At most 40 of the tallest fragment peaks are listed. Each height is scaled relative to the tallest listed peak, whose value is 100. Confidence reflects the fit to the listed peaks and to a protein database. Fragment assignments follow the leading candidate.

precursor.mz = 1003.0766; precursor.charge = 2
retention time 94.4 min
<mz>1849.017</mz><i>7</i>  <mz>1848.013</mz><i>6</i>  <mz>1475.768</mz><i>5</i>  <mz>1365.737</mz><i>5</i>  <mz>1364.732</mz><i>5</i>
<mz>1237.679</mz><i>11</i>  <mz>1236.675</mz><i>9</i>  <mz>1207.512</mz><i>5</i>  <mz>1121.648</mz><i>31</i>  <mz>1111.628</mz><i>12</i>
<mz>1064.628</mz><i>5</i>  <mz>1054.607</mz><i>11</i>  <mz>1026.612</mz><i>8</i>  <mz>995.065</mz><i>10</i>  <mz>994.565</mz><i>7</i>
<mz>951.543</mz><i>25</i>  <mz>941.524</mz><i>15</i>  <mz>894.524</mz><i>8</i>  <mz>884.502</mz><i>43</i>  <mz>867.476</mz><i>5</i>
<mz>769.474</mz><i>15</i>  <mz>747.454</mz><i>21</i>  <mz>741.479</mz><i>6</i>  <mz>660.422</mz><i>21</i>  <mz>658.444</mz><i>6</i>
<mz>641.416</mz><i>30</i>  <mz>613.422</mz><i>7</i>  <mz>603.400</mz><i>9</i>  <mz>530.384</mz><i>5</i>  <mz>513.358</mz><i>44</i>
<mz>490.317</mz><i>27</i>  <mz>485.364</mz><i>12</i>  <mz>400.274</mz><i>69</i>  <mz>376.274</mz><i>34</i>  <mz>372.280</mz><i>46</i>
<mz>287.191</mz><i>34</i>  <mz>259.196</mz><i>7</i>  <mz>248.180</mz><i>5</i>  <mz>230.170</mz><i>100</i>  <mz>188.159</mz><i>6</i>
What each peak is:
376.274	y1+ +K[TMT6plex]
490.317	y2+ +N
603.400	y3+ +L
660.422	y4+ +G
747.454	y5+ +S
894.524	y6+ +F
951.543	y7+ +G
1064.628	y8+ +L
1121.648	y9+ +G
1236.675	y10+ +D
1364.732	y11+ +Q
287.191	b1+ +[TMT6plex]-G
400.274	b2+ +I
513.358	b3+ +I
641.416	b4+ +Q
769.474	b5+ +Q
884.502	b6+ +D
941.524	b7+ +G
1054.607	b8+ +L
1111.628	b9+ +G
1475.768	y12-NH3+
867.476	b6-NH3+
259.196	a1+
372.280	a2+
485.364	a3+
613.422	a4+
741.479	a5+
1026.612	a8+
994.565	precursor-NH3++
230.170	whole tag
995.065	precursor-NH3++ iso1
1237.679	y10+ iso1
1365.737	y11+ iso1
Sequences that fit:
  [TMT6plex]-GIIQQDGLGFSGLNK[TMT6plex] - high
PTMs: a TMT 6/10/11-plex tag on the N-terminus and a TMT 6/10/11-plex tag on K15
Formula: C84[13C]8H151N21[15N]2O26
Precursor error: -1.2 ppm
Matched intensity: 95%
Backbone bonds with an ion: 14 of 14
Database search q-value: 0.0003
Neutral mass: 2004.139 Da
Order not shown by the fragments: none

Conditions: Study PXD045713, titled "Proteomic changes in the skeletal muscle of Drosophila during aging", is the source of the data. Taxon: Drosophila melanogaster. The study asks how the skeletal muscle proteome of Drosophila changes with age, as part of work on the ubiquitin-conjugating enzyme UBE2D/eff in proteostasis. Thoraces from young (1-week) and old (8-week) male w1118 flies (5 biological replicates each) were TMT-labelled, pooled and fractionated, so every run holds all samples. Sample conditions: run type: fraction series; strain: w1118; material: thorax (skeletal muscle), male; mixed conditions: age 1 week and 8 weeks; fraction: 3. Digestion protease: trypsin. Recorded with HCD fragmentation (instrument: Orbitrap Fusion).